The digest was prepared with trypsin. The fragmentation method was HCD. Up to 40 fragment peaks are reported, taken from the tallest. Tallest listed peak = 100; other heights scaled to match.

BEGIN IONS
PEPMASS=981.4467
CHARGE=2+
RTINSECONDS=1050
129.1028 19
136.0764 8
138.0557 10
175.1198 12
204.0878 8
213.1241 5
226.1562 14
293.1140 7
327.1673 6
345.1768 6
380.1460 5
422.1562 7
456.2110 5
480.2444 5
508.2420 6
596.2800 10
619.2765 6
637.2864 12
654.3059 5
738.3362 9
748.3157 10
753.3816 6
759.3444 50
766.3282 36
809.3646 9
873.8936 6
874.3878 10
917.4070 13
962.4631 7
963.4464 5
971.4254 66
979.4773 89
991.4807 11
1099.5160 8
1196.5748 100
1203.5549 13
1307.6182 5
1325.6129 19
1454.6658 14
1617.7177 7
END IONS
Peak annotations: none
Likeliest peptide: unassigned
Neutral mass: 1960.879 Da